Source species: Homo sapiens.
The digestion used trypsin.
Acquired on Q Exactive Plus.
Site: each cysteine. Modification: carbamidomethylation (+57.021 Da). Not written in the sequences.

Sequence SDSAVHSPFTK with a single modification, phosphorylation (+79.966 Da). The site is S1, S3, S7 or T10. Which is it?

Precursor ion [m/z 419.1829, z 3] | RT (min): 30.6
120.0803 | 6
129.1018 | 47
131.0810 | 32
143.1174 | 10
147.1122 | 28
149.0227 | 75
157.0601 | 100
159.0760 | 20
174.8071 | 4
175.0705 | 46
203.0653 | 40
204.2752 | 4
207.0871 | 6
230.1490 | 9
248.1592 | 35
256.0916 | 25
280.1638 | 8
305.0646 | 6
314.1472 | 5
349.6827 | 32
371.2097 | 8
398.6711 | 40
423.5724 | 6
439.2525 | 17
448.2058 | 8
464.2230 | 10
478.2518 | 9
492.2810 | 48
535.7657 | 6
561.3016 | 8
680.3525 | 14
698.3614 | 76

Localization to S7 is in line with y2 at 248.1592 and y4 at 492.2810; localization to T10 is not. S7 accounts for y6^2 at 398.6711 and y7^2 at 448.2058, which S3 cannot do. Looking at b2 at 203.0653, y6^2 at 398.6711 and y7^2 at 448.2058, the match is with S7, not with S1. Position of the modification: S7. Written out: SDSAVHS[Phospho]PFTK.

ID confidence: 0.99
Peak labels: 120.0803 imm F, 129.1018 y1-H2O, 131.0810 int(SA-CO), 147.1122 y1, 159.0760 int(SA), 175.0705 a2, 203.0653 b2, 230.1490 y2-H2O, 248.1592 y2, 305.0646 int(HS[Phospho]), 349.6827 y6-H3PO4^2, 398.6711 y6^2, 448.2058 y7^2, 478.2518 y9-H3PO4^2, 492.2810 y4, 535.7657 y10-H3PO4^2, 561.3016 y5-H3PO4, 698.3614 y6-H3PO4